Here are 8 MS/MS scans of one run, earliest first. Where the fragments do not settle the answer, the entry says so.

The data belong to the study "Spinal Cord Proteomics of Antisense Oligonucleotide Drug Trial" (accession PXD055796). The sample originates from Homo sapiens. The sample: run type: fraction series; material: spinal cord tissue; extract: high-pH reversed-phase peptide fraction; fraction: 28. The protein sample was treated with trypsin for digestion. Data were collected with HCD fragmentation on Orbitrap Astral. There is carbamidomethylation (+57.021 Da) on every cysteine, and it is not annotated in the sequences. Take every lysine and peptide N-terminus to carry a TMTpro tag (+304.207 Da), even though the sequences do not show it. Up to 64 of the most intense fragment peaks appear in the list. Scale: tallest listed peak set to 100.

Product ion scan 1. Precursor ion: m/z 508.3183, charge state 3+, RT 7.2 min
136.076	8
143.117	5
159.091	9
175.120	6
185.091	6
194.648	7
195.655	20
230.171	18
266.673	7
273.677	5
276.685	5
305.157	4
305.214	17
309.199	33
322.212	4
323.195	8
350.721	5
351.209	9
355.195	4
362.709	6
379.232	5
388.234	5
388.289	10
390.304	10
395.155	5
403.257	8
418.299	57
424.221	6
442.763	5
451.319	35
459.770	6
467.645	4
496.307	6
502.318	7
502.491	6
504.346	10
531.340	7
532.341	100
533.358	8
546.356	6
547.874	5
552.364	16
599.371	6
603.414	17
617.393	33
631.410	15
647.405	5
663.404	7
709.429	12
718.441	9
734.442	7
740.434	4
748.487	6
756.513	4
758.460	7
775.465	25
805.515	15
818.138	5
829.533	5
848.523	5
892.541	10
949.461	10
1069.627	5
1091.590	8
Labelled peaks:
* 185.091 = internal T(-h2o)T
* 276.685 = y2(2+)
* 305.214 = cleaved tag
* 309.199 = y3-18(2+)
* 355.195 = internal GLT(-h2o)T
* 390.304 = a1
* 403.257 = y5(2+)
* 418.299 = b1
* 451.319 = y1
* 496.307 = y7(2+)
* 502.318 = precursor-18(3+)
* 504.346 = a2
* 532.341 = b2
* 552.364 = y2
* 603.414 = a3
* 617.393 = y3-18
* 631.410 = b3
* 718.441 = b4
* 748.487 = y4
* 775.465 = b5
* 805.515 = y5
* 892.541 = y6
Top hit: INVSGLT(-h2o)TK, probability 90%
Modifications: dehydration on T7 | Calculated monoisotopic mass: 1521.9376 Da | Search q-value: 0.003 | Protein match: Aspartate aminotransferase, cytoplasmic (GOT1, P17174) | Order not shown by the fragments: L6-T7

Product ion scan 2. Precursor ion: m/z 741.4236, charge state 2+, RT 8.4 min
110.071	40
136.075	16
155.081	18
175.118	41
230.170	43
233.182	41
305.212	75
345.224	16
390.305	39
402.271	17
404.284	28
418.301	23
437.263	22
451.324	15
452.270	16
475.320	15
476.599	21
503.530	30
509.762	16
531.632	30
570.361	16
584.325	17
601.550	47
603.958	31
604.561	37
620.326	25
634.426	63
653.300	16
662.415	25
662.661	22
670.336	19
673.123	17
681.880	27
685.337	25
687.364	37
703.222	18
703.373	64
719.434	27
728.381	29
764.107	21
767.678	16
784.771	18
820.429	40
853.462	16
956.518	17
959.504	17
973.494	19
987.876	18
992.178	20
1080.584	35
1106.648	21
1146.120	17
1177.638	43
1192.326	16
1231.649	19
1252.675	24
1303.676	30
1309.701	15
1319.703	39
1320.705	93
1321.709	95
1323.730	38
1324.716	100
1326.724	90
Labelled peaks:
* 136.075 = imm. Y
* 175.118 = y1
* 305.212 = cleaved tag
* 345.224 = y3
* 402.271 = b1
* 634.426 = a3
* 662.415 = b3
* 719.434 = b4
* 820.429 = y8
* 1080.584 = y10
Top hit: PLFGPGYTGIR, probability 55%

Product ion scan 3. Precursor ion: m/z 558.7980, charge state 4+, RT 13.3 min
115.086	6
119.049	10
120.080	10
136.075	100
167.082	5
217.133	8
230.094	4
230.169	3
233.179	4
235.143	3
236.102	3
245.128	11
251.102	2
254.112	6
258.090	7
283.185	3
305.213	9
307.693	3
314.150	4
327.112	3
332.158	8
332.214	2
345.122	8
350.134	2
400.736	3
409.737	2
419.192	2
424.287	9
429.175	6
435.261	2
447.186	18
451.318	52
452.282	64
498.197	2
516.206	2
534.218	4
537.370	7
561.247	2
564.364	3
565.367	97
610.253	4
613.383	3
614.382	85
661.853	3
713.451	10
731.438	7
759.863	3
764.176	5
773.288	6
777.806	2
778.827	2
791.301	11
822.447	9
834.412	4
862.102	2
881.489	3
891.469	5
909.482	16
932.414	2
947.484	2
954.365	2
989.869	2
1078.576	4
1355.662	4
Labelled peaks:
* 120.080 = imm. F
* 136.075 = imm. Y
* 217.133 = internal PF-28
* 230.094 = internal PC-28
* 245.128 = internal PF
* 258.090 = internal PC
* 305.213 = cleaved tag
* 307.693 = y2(2+)
* 314.150 = internal SPF-18
* 327.112 = internal PCS-18
* 332.158 = internal SPF
* 345.122 = internal PCS
* 350.134 = internal FSD
* 419.192 = internal SPFS
* 424.287 = a1
* 447.186 = internal PFSD
* 451.318 = y1
* 452.282 = b1
* 537.370 = a2
* 565.367 = b2
* 610.253 = internal PFSDY
* 614.382 = y2
* 661.853 = y8(2+)
* 713.451 = y3
* 822.447 = b4
* 881.489 = a5
* 891.469 = b5-18
* 909.482 = b5
* 1078.576 = y6
* 1355.662 = b9
Top hit: FIPCSPFSDYVYK at M+1, probability 99%
Modifications: only the fixed ones | Calculated monoisotopic mass: 2230.1630 Da | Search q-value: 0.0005 | Protein match: Dihydropyrimidinase-related protein 3 (DPYSL3, Q14195) | Order not shown by the fragments: P3-C4, P6-F7, S8-D9

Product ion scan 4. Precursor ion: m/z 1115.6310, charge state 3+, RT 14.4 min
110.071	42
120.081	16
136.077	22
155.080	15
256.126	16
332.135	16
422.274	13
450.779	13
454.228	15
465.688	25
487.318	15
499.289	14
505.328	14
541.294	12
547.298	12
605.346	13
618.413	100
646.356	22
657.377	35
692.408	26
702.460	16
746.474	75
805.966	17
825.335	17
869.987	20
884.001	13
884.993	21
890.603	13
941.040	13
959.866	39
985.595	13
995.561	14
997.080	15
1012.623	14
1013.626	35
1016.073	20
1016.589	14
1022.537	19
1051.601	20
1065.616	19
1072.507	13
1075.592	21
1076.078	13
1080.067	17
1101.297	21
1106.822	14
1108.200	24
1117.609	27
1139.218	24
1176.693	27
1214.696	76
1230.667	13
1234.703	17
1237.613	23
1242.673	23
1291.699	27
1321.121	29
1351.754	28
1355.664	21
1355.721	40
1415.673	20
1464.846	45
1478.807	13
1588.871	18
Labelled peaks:
* 110.071 = imm. H
* 120.081 = imm. F
* 136.077 = imm. Y
* 155.080 = internal PG
* 454.228 = internal PDIQ
* 487.318 = b2-18
* 505.328 = b2
* 618.413 = b3
* 657.377 = b9(2+)
* 746.474 = b4
* 884.001 = b13(2+)
* 997.080 = b15(2+)
* 1013.626 = b7
* 1016.073 = y17(2+)
* 1065.616 = b16(2+)
* 1075.592 = y18-18(2+)
* 1076.078 = y18-17(2+)
* 1176.693 = b8
* 1214.696 = y10
* 1242.673 = y21-17(2+)
* 1351.754 = y11
* 1464.846 = y12
* 1478.807 = b23(2+)
Top hit: TVIQPGIYHPDIQLLHPINLEFLVNR at M+1, probability 90%
Modifications: only the fixed ones | Calculated monoisotopic mass: 3342.8777 Da | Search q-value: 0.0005 | Protein match: Intermembrane lipid transfer protein VPS13C (VPS13C, Q709C8) | Order not shown by the fragments: T1-V2, P5-I7, P10-Q13, P17-L23, V24-R26

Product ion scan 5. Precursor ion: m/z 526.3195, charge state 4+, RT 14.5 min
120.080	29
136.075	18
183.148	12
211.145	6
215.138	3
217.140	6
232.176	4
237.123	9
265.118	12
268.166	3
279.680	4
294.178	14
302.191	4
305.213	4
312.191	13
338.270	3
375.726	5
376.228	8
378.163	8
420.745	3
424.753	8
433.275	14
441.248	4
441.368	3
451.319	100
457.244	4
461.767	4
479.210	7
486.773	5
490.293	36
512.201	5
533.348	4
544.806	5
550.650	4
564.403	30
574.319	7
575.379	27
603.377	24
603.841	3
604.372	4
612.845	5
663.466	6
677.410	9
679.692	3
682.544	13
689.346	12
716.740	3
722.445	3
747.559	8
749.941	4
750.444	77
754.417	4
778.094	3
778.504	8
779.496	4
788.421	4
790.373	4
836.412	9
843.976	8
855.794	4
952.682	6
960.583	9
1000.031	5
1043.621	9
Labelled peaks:
* 120.080 = imm. F
* 136.075 = imm. Y
* 183.148 = internal PI-28
* 211.145 = internal PI
* 215.138 = internal IT
* 237.123 = internal TY-28
* 265.118 = internal TY
* 294.178 = internal PIT-18
* 305.213 = cleaved tag
* 312.191 = internal PIT
* 378.163 = internal YVD
* 433.275 = b1
* 451.319 = y1
* 479.210 = internal TYVD
* 490.293 = b2
* 564.403 = y2
* 574.319 = internal PITYV
* 575.379 = a3
* 603.377 = b3
* 663.466 = y3
* 689.346 = internal PITYVD
* 749.941 = y10(2+)
* 750.444 = b4
* 778.504 = y4
* 960.583 = b6
* 1043.621 = b7-18
Top hit: QGIFPITYVDVIK at M+1, probability 99%
Modifications: only the fixed ones | Calculated monoisotopic mass: 2100.2480 Da | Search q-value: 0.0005 | Protein match: Sorbin and SH3 domain-containing protein 1 (SORBS1, Q9BX66) | Order not shown by the fragments: P5-I6, T7-V9

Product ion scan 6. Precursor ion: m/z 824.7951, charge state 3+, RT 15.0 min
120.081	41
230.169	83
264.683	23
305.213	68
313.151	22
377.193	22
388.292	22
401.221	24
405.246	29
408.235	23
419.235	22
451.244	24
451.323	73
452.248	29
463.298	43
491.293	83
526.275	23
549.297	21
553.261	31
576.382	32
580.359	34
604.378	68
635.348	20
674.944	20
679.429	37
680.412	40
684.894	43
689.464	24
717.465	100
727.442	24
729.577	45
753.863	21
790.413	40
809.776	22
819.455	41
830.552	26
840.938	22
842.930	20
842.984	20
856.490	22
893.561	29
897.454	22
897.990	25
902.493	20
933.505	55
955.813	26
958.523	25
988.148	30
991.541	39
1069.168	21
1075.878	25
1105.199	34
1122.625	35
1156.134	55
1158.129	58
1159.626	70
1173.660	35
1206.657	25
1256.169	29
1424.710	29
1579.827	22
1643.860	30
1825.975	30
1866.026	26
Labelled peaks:
* 305.213 = cleaved tag
* 451.323 = y1
* 463.298 = a1
* 491.293 = b1
* 576.382 = a2
* 580.359 = y2
* 604.378 = b2
* 679.429 = y3
* 684.894 = y10(2+)
* 689.464 = a3
* 717.465 = b3
* 830.552 = b4
* 893.561 = y5
* 991.541 = y15(2+)
* 1579.827 = b11
Top hit: WLLLCNPGLADTIVEK plus a sodium ion in place of a proton (+21.982 Da), site not determined, probability 90%
Protein match: Glycogen phosphorylase, brain form (PYGB, P11216)

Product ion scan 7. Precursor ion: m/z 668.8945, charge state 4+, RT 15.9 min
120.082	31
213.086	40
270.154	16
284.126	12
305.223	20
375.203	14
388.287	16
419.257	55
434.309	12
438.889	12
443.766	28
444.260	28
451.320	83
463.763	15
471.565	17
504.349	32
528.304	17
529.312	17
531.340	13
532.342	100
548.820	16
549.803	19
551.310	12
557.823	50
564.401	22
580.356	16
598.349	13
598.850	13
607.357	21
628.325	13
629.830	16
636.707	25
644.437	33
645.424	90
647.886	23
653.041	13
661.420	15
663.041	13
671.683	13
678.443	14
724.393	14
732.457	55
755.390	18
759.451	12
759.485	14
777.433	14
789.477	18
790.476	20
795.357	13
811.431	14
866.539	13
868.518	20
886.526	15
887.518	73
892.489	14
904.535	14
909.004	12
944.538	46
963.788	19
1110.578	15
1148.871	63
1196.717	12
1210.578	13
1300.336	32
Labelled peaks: -
Top hit: unassigned

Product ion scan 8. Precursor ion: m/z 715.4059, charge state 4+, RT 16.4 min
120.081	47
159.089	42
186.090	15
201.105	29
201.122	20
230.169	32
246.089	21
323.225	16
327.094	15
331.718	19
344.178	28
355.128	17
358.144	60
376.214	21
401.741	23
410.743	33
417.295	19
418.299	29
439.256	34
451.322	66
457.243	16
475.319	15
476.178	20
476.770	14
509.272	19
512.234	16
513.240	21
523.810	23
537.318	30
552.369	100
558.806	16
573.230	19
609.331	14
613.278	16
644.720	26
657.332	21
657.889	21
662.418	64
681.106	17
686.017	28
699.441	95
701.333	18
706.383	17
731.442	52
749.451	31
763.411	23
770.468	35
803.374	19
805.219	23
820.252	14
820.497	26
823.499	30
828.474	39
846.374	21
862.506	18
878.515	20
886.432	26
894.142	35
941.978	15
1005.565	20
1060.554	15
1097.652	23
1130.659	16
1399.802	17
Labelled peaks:
* 120.081 = imm. F
* 358.144 = internal PME
* 418.299 = b1
* 451.322 = y1
* 552.369 = y2
* 662.418 = b3
* 699.441 = y3
* 706.383 = y10-17(2+)
* 731.442 = b4-18
* 749.451 = b4
* 763.411 = y11(2+)
* 820.497 = b5
* 828.474 = y4
* 1005.565 = b7
* 1097.652 = y7
Top hit: LMISAGQLTLPMEAGLVEFTK at M+1, probability 99%
Modifications: only the fixed ones | Calculated monoisotopic mass: 2856.5990 Da | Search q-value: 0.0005 | Protein match: Lysophosphatidylcholine acyltransferase 2 (LPCAT2, Q7L5N7) | Order not shown by the fragments: M2-I3, G6-Q7, L8-L10, P11-A14, G15-V17